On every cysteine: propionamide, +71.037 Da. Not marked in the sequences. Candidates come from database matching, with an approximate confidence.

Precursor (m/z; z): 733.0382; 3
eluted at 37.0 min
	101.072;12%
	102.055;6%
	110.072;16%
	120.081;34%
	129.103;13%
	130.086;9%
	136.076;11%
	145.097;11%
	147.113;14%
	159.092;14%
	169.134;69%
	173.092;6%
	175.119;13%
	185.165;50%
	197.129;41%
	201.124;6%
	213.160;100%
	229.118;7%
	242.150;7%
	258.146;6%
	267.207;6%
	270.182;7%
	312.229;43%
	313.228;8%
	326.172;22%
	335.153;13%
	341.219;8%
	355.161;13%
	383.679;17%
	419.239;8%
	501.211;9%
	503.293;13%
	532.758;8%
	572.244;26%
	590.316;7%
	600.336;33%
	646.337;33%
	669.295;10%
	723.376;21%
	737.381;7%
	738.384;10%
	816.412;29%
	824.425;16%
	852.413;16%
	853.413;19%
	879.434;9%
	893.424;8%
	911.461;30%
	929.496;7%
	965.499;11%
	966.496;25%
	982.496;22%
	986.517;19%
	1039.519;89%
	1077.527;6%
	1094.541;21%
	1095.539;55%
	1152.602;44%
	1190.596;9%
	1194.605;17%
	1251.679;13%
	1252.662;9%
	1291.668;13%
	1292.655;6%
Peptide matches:
1. EYHAAPPLQGFGISEPEQVK - 98%
Mods: none | Calculated mass: 2196.0851 Da | Error: +3.5 ppm | Bonds covered: 12 of 19 | Residues the ladder does not order: E1-A4, S14-E15, P16-V19
Peaks accounted for: 147.11: y1 +K, 600.34: y5, 816.41: y7 +SE, 929.50: y8 +I, 986.52: y9 +G, 1190.60: y11 +GF, 501.21: b4, 572.24: b5 +A, 669.30: b6 +P, 335.15: b6(2+), 383.68: b7(2+) +P, 879.43: b8 +L, 532.76: b10(2+) +QG, 129.10: y1-H2O, 130.09: y1-NH3, 102.06: a1, 258.15: internal GIS, 355.16: internal PEQ, 101.07: imm. Q, 110.07: imm. H, 120.08: imm. F, 136.08: imm. Y
Probably co-isolated: ATPVELDFSQVEK, charge 2, m/z 731.88; its peaks: 173.09: b2, 590.32: y5, 737.38: y6, 852.41: y7, 965.50: y8, 1094.54: y9

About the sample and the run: Protease: trypsin. Tandem mass spectra were obtained on Q Exactive.